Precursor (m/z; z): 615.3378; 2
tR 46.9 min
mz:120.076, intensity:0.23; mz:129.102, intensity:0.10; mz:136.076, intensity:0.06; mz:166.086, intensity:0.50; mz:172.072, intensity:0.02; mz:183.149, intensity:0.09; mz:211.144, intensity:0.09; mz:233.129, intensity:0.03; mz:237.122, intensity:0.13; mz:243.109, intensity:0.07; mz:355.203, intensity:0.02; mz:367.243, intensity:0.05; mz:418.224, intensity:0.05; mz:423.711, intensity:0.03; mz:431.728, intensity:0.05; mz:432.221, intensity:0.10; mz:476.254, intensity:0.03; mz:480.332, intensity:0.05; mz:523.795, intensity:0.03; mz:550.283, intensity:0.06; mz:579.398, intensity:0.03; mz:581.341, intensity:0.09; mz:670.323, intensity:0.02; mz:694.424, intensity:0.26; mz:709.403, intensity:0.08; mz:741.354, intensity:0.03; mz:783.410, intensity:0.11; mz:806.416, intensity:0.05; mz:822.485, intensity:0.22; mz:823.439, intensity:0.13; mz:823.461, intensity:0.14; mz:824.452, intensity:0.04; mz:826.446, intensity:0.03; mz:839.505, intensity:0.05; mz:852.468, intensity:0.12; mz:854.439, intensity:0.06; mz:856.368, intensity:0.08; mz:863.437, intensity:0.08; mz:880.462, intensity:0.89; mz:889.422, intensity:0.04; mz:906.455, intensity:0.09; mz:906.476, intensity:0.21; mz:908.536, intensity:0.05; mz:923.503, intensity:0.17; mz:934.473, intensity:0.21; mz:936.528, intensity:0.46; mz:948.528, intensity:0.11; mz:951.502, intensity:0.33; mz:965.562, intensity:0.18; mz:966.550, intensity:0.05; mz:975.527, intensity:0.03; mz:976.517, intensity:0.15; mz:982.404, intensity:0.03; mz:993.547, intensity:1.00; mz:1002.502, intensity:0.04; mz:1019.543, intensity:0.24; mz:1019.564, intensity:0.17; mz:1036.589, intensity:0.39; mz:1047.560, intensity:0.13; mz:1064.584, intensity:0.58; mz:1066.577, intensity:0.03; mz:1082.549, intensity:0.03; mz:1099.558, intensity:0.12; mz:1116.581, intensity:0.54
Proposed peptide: IPIRVDQNGAF (secure)
Modifications: none | Monoisotopic mass: 1228.6564 Da | Error: +3.8 ppm | Observed mass: 1228.661 Da | Order taken from the database: I3-R4
Matched peaks:
| m/z | ion |
|---|---|
| 166.086 | y(1) |
| 172.072 | int(NG) |
| 183.149 | a(2) |
| 211.144 | b(2) |
| 237.122 | y(2) |
| 243.109 | int(QN) |
| 367.243 | int(PIR) |
| 480.332 | b(4) |
| 523.795 | b(10)-18(2+) |
| 550.283 | y(10)-17(2+) |
| 579.398 | b(5) |
| 581.341 | int(PIRVD) |
| 694.424 | b(6) |
| 709.403 | int(PIRVDQ) |
| 822.485 | b(7) |
| 889.422 | y(8)-17 |
| 908.536 | a(8) |
| 936.528 | b(8) |
| 975.527 | b(9)-18 |
| 976.517 | b(9)-17 |
| 993.547 | b(9) |
| 1002.502 | y(9)-17 |
| 1036.589 | a(10) |
| 1047.560 | b(10)-17 |
| 1064.584 | b(10) |
| 1099.558 | y(10)-17 |
| 1116.581 | y(10) |

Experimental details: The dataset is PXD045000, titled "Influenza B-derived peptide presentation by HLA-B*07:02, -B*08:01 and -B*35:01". The origin of the sample is Homo sapiens. Sample details: strain: C1R.B*35:01; material: B-lymphoblastoid cells; genotype: transfected with HLA-B*35:01; treatment: uninfected; extract: HLA class I peptides immunopurified with W6/32 antibody; fraction: pool 8. Prep note: protease digestion skipped. For these measurements the instrument was Q Exactive.